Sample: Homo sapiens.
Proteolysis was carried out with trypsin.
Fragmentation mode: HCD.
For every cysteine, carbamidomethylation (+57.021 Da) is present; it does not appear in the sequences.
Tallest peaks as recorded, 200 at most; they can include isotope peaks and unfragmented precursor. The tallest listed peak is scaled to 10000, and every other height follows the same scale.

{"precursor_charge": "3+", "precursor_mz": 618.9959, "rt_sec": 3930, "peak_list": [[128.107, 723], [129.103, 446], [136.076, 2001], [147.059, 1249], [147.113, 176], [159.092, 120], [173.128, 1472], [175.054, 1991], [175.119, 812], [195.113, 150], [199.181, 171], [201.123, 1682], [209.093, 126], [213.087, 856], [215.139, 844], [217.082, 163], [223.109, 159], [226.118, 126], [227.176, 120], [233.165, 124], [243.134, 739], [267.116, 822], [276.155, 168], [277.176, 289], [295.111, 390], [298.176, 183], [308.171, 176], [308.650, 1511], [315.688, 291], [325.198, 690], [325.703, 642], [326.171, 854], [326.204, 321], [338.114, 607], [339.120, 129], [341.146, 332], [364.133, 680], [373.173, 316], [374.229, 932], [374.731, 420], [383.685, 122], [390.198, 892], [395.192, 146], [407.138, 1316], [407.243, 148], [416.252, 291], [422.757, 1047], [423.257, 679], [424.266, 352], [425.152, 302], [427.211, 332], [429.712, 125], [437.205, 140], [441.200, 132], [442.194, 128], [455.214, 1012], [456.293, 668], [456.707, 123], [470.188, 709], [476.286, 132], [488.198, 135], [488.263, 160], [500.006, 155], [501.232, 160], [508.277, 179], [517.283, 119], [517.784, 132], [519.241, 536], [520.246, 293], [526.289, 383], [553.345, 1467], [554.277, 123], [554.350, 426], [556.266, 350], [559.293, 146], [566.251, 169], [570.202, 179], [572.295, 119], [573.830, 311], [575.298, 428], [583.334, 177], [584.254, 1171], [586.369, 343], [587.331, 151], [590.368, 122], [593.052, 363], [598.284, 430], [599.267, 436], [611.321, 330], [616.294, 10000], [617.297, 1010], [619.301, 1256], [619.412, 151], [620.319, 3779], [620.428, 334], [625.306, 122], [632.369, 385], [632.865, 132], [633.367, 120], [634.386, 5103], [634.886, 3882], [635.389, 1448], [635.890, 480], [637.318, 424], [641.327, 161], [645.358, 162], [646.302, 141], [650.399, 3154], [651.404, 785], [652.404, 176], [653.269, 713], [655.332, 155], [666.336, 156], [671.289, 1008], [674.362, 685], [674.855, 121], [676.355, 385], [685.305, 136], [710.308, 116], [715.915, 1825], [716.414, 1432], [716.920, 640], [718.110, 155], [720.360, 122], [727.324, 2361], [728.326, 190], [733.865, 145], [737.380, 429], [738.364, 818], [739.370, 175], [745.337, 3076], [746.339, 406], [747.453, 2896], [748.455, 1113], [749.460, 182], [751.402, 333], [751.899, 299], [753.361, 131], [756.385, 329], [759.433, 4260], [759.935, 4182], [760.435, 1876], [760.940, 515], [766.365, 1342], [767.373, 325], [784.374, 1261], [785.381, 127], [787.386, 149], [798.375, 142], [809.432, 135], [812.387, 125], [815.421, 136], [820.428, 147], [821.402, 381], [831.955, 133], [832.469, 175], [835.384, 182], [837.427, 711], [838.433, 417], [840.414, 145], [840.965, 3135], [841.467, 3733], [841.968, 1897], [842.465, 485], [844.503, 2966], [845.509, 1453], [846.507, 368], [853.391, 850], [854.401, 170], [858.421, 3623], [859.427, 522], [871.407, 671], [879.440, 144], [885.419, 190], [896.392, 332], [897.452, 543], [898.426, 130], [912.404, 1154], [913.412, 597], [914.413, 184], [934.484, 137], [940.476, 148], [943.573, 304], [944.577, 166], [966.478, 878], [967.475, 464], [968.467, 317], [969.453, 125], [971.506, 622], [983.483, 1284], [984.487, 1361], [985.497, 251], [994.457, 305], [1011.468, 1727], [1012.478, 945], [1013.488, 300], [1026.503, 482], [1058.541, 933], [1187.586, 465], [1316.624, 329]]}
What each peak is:
  175.119 y1 +R
  456.293 y4 +PIA
  553.345 y5 +P
  277.176 y5^2
  650.399 y6 +P
  747.453 y7 +P
  374.229 y7^2
  844.503 y8 +P
  422.757 y8^2
  943.573 y9 +V
  634.386 y12^2 +PAR
  715.915 y13^2 +Y
  759.433 y14^2 +S
  840.965 y15^2 +Y
  175.054 b1 +[+43.0058]-M
  338.114 b2 +Y
  425.152 b3 +S
  912.404 b7
  456.707 b7^2
  1011.468 b8 +V
  831.955 y15-H2O^2
  407.138 b3-H2O
  570.202 b4-H2O
  147.059 a1
  983.483 a8
  325.198 int. PAR
  424.266 int. PARV
  476.286 int. PPPIA
  488.263 int. YPAR
  136.076 imm(Y)
  326.204 int. PAR iso1
  339.120 b2 iso1
  374.731 y7^2 iso1
  423.257 y8^2 iso1
  554.350 y5 iso1
  634.886 y12^2 iso1
  635.389 y12^2 iso2
  635.890 y12^2 iso3
  651.404 y6 iso1
  652.404 y6 iso2
  716.414 y13^2 iso1
  716.920 y13^2 iso2
  748.455 y7 iso1
  749.460 y7 iso2
  759.935 y14^2 iso1
  760.435 y14^2 iso2
  760.940 y14^2 iso3
  841.467 y15^2 iso1
  841.968 y15^2 iso2
  842.465 y15^2 iso3
  845.509 y8 iso1
  846.507 y8 iso2
  913.412 b7 iso1
  914.413 b7 iso2
  944.577 y9 iso1
  984.487 a8 iso1
  985.497 a8 iso2
  1012.478 b8 iso1
  1013.488 b8 iso2
Proposed peptides:
1. [+43.0058]-MYSYPARVPPPPPIAR - confident, 99%
PTMs: carbamylation on the N-terminus; Monoisotopic mass: 1853.9611 Da; Share of listed intensity explained: 49%; Bond coverage: 11 of 15; Protein match: Heterogeneous nuclear ribonucleoproteins C1/C2 (HNRNPC, P07910); Precursor neutral mass: 1853.966 Da